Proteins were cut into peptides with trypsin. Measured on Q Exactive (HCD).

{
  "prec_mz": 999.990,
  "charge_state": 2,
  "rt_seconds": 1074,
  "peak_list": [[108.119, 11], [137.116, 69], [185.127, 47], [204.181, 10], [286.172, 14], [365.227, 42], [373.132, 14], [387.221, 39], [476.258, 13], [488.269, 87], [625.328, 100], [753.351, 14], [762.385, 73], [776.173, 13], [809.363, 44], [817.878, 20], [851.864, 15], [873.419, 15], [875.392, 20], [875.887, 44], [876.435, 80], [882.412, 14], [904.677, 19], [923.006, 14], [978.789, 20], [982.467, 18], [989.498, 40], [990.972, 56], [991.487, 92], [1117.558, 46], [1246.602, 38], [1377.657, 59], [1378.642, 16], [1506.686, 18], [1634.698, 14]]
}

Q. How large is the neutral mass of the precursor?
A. 1997.965 Da = 2 × (m/z − 1.00728).

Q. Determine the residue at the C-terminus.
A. Arginine, i.e. R.

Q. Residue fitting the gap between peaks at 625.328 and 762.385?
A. The peaks are 137.057 apart, matching histidine (H) with residue mass 137.059.

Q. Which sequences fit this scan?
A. K(+8.01)LDQEMEQLNHHTTTR(+10.01)
P(correct): 99%
Other candidates: none

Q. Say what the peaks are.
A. 625.328 y5, 991.487 precursor-NH3^2, 488.269 y4, 876.435 y7, 762.385 y6, 1377.657 y11, 990.972 precursor-H2O^2, 185.127 y1, 1117.558 y9, 809.363 y13-NH3^2, 365.227 b3, 989.498 y8, 387.221 y3, 1246.602 y10, 817.878 y13^2, 875.392 y14^2, 1506.686 y12, 286.172 y2, 373.132 internal DQE, 882.412 b7, 476.258 b4-NH3

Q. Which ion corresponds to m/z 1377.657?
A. The signal at m/z 1377.657 corresponds to y11, namely the last 11 residues (MEQLNHHTTTR), charge 1+.

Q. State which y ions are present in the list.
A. y1, y2, y3, y4, y5, y6, y7, y8, y9, y10, y11, y12, y13 and y14.

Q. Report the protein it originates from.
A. DNA repair protein RAD50 (RAD50, Q92878), residues 520 to 535.